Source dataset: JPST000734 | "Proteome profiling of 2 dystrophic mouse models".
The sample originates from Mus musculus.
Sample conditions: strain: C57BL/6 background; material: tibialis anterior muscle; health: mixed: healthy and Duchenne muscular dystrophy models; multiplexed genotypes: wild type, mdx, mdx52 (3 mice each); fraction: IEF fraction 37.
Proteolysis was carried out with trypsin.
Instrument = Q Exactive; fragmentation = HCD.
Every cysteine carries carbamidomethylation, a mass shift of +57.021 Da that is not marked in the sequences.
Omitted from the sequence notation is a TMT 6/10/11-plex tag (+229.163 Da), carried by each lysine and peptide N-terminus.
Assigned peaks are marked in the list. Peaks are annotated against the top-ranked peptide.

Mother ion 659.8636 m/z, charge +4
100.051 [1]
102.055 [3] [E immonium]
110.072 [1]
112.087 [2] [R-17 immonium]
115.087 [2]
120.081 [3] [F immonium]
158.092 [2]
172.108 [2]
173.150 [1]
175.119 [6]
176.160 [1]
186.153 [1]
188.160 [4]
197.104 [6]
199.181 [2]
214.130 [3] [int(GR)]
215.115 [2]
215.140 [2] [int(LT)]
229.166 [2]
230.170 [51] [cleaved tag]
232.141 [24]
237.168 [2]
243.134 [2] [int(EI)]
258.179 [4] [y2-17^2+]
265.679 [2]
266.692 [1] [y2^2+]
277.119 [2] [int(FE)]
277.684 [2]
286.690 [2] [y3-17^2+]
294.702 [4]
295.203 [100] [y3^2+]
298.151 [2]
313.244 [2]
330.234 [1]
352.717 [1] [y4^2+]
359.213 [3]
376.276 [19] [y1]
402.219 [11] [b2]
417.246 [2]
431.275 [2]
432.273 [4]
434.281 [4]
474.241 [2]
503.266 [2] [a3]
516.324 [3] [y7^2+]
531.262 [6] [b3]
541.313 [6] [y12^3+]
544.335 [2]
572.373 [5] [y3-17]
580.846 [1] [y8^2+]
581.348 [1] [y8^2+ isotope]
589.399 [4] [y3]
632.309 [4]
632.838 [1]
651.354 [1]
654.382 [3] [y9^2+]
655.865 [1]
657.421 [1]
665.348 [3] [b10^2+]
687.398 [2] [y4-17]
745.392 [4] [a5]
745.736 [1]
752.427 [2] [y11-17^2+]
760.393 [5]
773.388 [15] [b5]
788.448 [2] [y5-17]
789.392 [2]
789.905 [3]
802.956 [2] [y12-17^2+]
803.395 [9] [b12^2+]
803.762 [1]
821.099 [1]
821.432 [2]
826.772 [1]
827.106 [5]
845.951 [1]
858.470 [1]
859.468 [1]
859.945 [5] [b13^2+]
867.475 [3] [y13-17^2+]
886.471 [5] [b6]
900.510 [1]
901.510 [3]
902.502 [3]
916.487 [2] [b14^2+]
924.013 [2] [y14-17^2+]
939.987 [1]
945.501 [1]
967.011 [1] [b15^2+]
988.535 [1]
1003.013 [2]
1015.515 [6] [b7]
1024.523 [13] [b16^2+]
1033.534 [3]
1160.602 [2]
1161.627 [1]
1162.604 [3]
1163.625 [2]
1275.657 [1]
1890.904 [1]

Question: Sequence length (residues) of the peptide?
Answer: It contains 19 residues.

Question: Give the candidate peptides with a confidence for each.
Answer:
1. GDEEIIETGRFEILTDGRK, 99%

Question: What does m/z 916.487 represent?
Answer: Peak at m/z 916.487, assigned b14^2+: the first 14 residues (GDEEIIETGRFEIL), charge 2+.

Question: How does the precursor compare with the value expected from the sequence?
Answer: Theoretical m/z = 659.8628, thus error = +1.1 ppm.

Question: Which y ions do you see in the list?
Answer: y1, y2, y3, y4, y7, y8, y9 and y12.